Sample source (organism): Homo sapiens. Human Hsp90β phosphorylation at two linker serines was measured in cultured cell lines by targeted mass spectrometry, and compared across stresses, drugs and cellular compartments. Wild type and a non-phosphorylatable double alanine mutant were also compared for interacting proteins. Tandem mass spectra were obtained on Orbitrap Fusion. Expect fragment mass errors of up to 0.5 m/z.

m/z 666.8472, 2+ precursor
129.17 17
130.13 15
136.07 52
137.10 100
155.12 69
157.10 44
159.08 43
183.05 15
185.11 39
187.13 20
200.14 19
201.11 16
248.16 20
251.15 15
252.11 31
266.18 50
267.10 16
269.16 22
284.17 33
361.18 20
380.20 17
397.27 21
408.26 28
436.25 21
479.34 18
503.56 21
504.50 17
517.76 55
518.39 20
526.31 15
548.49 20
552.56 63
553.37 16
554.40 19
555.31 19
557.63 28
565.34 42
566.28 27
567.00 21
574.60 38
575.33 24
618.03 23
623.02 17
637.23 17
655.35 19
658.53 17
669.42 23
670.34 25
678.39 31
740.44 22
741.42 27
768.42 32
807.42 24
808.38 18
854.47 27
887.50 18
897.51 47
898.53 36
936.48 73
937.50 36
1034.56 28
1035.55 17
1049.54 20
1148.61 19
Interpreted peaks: 155.12 -> y1 +K[+8.0142] | 284.17 -> y2 +E | 397.27 -> y3 +L | 526.31 -> y4 +E | 655.35 -> y5 +E | 768.42 -> y6 +I | 897.51 -> y7 +E | 1034.56 -> y8 +H | 517.76 -> y8++ | 1148.61 -> y9 +N | 185.11 -> b2 +AL | 436.25 -> b4 +NH | 565.34 -> b5 +E | 678.39 -> b6 +I | 807.42 -> b7 +E | 936.48 -> b8 +E | 1049.54 -> b9 +L | 137.10 -> y1-H2O | 266.18 -> y2-H2O | 157.10 -> a2 | 408.26 -> a4 | 937.50 -> b8 isotope | 1035.55 -> y8 isotope
Candidate peptides:
#1 ALNHEIEELEK[+8.0142] (confidence 99%)
Modifications: a heavy SILAC label on K11 | Precursor mass error: -1.0 ppm | Share of listed intensity explained: 47% | Bond coverage: 9 of 10 | Measured neutral mass: 1331.680 Da | Order taken from the database: A1-L2